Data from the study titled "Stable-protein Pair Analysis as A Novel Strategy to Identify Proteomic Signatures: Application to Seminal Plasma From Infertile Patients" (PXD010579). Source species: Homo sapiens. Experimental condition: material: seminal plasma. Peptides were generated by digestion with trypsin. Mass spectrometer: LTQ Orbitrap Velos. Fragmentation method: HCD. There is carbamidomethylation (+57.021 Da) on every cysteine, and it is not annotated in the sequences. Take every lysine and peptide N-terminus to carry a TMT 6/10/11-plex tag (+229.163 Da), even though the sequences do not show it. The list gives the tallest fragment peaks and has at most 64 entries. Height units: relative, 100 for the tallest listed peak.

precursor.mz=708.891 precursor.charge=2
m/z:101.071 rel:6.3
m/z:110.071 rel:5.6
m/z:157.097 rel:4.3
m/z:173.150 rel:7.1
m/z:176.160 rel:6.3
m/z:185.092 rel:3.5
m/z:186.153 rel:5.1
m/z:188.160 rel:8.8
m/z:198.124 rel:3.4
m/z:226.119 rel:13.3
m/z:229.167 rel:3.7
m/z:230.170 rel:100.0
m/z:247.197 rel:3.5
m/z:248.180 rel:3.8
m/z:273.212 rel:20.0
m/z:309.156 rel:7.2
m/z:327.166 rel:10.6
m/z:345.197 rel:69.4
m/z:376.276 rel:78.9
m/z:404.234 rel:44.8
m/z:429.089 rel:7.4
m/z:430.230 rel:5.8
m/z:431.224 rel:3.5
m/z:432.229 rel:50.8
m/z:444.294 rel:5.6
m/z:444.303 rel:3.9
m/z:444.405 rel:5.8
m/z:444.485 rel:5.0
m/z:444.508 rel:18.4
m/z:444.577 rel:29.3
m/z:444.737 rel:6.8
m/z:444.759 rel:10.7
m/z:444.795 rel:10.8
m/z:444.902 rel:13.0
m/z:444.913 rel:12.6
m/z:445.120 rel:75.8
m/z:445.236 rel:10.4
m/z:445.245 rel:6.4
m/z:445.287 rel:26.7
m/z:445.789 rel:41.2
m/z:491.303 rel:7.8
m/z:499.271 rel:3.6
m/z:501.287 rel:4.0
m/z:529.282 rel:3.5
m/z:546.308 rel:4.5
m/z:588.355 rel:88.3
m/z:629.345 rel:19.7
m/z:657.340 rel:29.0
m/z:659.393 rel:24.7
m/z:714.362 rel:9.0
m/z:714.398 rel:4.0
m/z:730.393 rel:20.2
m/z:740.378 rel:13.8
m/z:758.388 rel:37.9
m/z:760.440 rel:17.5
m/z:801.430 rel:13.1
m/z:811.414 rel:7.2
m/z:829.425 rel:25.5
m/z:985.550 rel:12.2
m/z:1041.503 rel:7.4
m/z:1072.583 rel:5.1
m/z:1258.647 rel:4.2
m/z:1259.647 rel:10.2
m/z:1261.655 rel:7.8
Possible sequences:
1. DSPQTAPDK, probability 0.99
Modifications: only the fixed ones; Calculated monoisotopic mass: 1415.7662 Da; Explained intensity: 64%; Bond coverage: 8 of 8; Taxon: Homo sapiens; Observed mass: 1415.767 Da
Peak identities: 101.071 imm Q | 157.097 internal SP-CO | 185.092 internal SP | 198.124 internal PQ-CO | 226.119 internal PQ | 230.170 intact tag | 309.156 internal PQT-H2O | 327.166 internal PQT | 345.197 b1 | 376.276 y1 | 404.234 a2 | 432.229 b2 | 491.303 y2 | 501.287 a3 | 529.282 b3 | 588.355 y3 | 629.345 a4 | 657.340 b4 | 659.393 y4 | 730.393 a5 | 740.378 b5-H2O | 758.388 b5 | 760.440 y5 | 801.430 a6 | 811.414 b6-H2O | 829.425 b6 | 985.550 y7 | 1041.503 b8 | 1072.583 y8